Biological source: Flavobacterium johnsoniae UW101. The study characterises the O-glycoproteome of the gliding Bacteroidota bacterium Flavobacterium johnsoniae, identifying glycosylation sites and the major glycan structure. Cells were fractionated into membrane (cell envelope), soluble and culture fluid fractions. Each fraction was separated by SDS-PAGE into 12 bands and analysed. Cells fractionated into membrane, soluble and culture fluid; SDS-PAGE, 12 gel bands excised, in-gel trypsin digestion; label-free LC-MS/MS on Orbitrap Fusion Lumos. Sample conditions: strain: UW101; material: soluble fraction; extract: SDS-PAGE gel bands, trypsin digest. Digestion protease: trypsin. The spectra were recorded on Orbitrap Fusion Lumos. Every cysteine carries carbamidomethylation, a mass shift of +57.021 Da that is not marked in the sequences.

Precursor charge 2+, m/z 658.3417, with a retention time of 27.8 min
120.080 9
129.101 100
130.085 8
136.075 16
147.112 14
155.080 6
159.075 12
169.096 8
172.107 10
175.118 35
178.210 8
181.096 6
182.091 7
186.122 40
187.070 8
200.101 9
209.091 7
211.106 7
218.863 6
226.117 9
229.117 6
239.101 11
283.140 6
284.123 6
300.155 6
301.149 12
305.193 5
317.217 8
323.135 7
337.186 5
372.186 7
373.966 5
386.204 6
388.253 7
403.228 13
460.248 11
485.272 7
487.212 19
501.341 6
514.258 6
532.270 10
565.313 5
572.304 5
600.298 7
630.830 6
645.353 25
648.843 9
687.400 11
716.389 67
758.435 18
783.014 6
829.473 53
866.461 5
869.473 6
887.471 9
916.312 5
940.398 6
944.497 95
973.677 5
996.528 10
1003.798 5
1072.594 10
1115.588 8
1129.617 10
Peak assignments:
| m/z | ion |
|---|---|
| 175.12 | y1+ |
| 403.23 | y3+ |
| 532.27 | y4+ |
| 645.35 | y5+ |
| 716.39 | y6+ |
| 829.47 | y7+ |
| 944.50 | y8+ |
| 1072.59 | y9+ |
| 1129.62 | y10+ |
| 565.31 | y10++ |
| 187.07 | b2+ |
| 372.19 | b4+ |
| 487.21 | b5+ |
| 600.30 | b6+ |
| 386.20 | y3-NH3+ |
| 514.26 | y4-H2O+ |
| 159.08 | a2+ |
| 572.30 | a6+ |
| 186.12 | internal GK |
| 229.12 | internal DI |
| 300.16 | internal DIA |
| 301.15 | internal GKD |
ID: DAGKDIALEVER
Reliability: 99%
Mods: none | Molecular formula: C55H94N16O21 | Calculated monoisotopic mass: 1314.6779 Da | Precursor error: -6.9 ppm | Share of listed intensity explained: 52% | Bonds covered: 9 of 11 | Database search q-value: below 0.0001 | From protein: Carboxyl-terminal processing peptidase-1 (Fjoh_1430, A5FK03) | Location: 396-407 | Species: Flavobacterium johnsoniae | Order not fixed by the main ion series: D1-A2, V10-E11